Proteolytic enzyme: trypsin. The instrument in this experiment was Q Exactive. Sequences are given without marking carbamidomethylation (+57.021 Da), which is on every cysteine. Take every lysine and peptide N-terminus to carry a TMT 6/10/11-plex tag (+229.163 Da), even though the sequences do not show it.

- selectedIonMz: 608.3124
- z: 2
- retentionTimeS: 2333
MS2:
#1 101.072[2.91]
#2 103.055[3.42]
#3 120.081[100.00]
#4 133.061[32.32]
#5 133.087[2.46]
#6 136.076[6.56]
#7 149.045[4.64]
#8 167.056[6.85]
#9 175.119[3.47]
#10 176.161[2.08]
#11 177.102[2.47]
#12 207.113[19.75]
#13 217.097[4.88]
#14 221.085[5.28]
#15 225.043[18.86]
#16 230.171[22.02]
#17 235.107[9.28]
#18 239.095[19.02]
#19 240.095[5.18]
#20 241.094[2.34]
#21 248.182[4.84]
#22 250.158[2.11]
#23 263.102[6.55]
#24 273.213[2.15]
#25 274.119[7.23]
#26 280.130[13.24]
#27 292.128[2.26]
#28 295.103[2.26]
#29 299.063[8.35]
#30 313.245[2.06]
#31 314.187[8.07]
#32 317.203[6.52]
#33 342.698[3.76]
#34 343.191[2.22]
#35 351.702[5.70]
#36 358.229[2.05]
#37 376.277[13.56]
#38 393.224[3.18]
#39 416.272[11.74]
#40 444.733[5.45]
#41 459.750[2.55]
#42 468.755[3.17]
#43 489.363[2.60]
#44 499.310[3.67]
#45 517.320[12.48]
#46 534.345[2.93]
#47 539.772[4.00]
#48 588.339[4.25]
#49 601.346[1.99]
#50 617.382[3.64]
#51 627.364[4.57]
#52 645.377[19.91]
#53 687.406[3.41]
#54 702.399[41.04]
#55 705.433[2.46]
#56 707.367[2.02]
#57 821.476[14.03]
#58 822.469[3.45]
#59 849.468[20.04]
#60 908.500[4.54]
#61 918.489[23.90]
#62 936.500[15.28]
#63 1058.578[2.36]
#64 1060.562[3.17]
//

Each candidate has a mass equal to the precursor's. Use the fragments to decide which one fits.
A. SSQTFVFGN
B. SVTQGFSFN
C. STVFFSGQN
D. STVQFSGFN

B, which is SVTQGFSFN. Totals of matched b and y ions: 2 for A, 9 for B, 3 for C and 6 for D.

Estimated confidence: confident, 99%
Peaks accounted for: y1 = 133.061, y2 = 280.130, b1 = 317.203, b2 = 416.272, b3 = 517.320, b4 = 645.377, b5 = 702.399, b6 = 849.468, b7 = 936.500, y2-NH3 = 263.102, b3-H2O = 499.310, b4-H2O = 627.364, b7-H2O = 918.489, a4 = 617.382, a6 = 821.476, a7 = 908.500, int FS-CO = 207.113, int FS-H2O = 217.097, int FS = 235.107, int GFS-H2O = 274.119, int GFS = 292.128, imm. Q = 101.072, imm. F = 120.081, intact tag = 230.171